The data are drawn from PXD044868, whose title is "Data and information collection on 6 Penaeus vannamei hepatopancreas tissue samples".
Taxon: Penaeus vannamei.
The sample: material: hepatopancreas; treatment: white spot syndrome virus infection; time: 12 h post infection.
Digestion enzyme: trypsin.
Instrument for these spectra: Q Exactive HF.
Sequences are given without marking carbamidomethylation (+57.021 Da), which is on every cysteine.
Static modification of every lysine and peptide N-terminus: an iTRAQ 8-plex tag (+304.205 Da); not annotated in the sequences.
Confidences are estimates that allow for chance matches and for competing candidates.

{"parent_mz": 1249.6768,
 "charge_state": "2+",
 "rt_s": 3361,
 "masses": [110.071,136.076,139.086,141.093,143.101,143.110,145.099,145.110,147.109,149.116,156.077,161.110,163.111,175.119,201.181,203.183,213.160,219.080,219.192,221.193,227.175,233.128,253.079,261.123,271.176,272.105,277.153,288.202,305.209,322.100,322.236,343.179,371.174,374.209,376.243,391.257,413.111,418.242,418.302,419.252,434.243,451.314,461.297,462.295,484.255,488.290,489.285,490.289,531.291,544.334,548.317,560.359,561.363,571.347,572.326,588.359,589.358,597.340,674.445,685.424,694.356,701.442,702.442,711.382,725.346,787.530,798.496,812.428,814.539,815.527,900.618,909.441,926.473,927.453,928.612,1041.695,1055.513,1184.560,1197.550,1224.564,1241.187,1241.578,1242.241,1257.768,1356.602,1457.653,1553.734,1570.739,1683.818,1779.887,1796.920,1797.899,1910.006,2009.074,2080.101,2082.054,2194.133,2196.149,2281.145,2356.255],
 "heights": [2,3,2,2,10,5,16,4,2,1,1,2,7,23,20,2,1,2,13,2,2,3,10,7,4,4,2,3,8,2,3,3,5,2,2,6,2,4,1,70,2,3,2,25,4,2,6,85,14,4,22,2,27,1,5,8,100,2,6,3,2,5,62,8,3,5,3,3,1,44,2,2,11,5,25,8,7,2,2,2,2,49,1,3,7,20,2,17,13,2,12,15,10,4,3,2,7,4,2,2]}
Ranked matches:
#1 NAVILLITDGEENTYPYIR: 99%
Mods: only the fixed ones
Share of listed intensity explained: 76%
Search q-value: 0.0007
From protein: VWFA domain-containing protein (C7M84_015310, A0A423SR26)
Residues: 402-420
Taxon: Penaeus vannamei
Matched peaks:
m/z 175.119: y(1)
m/z 288.202: y(2)
m/z 548.317: y(4)
m/z 711.382: y(5)
m/z 812.428: y(6)
m/z 926.473: y(7)
m/z 1055.513: y(8)
m/z 1184.560: y(9)
m/z 1241.578: y(10)
m/z 1356.602: y(11)
m/z 1457.653: y(12)
m/z 1570.739: y(13)
m/z 1683.818: y(14)
m/z 1796.920: y(15)
m/z 2080.101: y(18)
m/z 419.252: b(1)
m/z 490.289: b(2)
m/z 589.358: b(3)
m/z 702.442: b(4)
m/z 815.527: b(5)
m/z 928.612: b(6)
m/z 1041.695: b(7)
m/z 1257.768: b(9)
m/z 271.176: y(2)-NH3
m/z 434.243: y(3)-NH3
m/z 531.291: y(4)-NH3
m/z 694.356: y(5)-NH3
m/z 909.441: y(7)-NH3
m/z 1779.887: y(15)-NH3
m/z 571.347: b(3)-H2O
m/z 685.424: b(4)-NH3
m/z 798.496: b(5)-NH3
m/z 2194.133: b(17)-NH3
m/z 391.257: a(1)
m/z 462.295: a(2)
m/z 561.363: a(3)
m/z 674.445: a(4)
m/z 787.530: a(5)
m/z 900.618: a(6)
m/z 213.160: VI internal
m/z 227.175: IL internal
m/z 233.128: YP-CO internal
m/z 261.123: YP internal
m/z 277.153: YI internal
m/z 374.209: PYI internal
m/z 136.076: Imm-Y